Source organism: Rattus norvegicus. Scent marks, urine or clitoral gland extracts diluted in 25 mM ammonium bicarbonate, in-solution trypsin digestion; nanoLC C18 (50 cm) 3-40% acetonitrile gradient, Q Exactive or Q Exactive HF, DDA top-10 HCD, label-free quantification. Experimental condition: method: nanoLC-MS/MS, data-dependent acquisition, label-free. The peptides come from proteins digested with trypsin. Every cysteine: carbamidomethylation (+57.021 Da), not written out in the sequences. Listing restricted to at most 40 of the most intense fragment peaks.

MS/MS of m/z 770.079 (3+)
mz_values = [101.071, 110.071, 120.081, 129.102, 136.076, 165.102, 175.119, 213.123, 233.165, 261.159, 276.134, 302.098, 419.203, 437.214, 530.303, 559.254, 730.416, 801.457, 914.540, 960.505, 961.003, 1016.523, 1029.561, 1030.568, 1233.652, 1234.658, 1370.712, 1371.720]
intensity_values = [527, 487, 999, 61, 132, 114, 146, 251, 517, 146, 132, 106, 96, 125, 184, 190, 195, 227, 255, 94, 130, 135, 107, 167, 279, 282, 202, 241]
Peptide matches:
  LFQPTHTIHGFDLASINIQR: 99%
PTMs: none
Chemical formula: C105H162N30O29
Calculated monoisotopic mass: 2307.2124 Da
Backbone bonds with an ion: 10 of 19
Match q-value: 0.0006
Source protein: Lactoperoxidase (Lpo, A0ABK0KX43)
Protein's organism: Rattus norvegicus
Neutral mass: 2307.215 Da
Order taken from the database: L1-F2, P4-I8, G10-F11, S15-I16, N17-Q19
Peak assignments:
- 175.119: y1 +R
- 530.303: y4 +NIQ
- 730.416: y6 +SI
- 801.457: y7 +A
- 914.540: y8 +L
- 1029.561: y9 +D
- 1233.652: y11 +GF
- 1370.712: y12 +H
- 960.505: y17 2+
- 261.159: b2 +LF
- 233.165: a2
- 276.134: int(FQ)
- 437.214: int(PTHT)
- 101.071: imm Q
- 110.071: imm H
- 120.081: imm F
- 961.003: y17 2+ isotope
- 1234.658: y11 isotope
- 1371.720: y12 isotope